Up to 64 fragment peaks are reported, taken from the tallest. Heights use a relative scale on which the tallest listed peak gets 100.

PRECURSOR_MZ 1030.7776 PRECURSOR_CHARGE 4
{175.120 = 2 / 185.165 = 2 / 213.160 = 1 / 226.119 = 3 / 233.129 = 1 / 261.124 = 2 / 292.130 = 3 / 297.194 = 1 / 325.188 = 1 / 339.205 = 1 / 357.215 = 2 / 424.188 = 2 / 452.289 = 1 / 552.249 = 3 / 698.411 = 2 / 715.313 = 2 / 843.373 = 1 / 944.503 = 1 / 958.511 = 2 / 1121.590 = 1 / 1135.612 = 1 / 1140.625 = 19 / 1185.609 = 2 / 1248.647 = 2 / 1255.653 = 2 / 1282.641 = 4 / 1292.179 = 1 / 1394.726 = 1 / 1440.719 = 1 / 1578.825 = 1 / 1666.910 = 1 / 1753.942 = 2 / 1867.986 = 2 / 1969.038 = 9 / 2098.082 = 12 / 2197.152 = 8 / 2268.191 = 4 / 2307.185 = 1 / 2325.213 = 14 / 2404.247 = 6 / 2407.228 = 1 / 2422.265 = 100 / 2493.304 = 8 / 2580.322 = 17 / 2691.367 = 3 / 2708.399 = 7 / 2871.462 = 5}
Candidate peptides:
  LVGSIVEPYYQYQSAPGAVETNSAALRDPVFYQFIAR | 0.99
Molecular formula: C190H283N47O56; Bonds covered: 21 of 36; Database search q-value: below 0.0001
Assignments: 175.120 is y1; 185.165 is a2; 213.160 is b2; 226.119 is APG internal; 233.129 is PY-CO internal; 261.124 is PY internal; 292.130 is YQ internal; 325.188 is PGAV internal; 339.205 is b4-H2O; 357.215 is b4; 424.188 is PYY internal; 452.289 is b5-H2O; 552.249 is PYYQ internal; 698.411 is b7; 715.313 is PYYQY internal; 843.373 is PYYQYQ internal; 944.503 is y7; 1121.590 is b10; 1140.625 is y9; 1255.653 is y10; 1666.910 is y14; 1753.942 is y15; 1867.986 is y16; 1969.038 is y17; 2098.082 is y18; 2197.152 is y19; 2268.191 is y20; 2307.185 is y21-H2O; 2325.213 is y21; 2404.247 is y22-H2O; 2422.265 is y22; 2493.304 is y23; 2580.322 is y24; 2691.367 is b26-H2O; 2708.399 is y25; 2871.462 is y26

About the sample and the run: Conditions of this sample: organism: Cuerna striata; material: spermatostyles (pooled from several males); extract: SDS-PAGE gel slice, in-gel tryptic digest; fraction: gel slice 2. Proteolysis: trypsin. The data come from Orbitrap Fusion Lumos.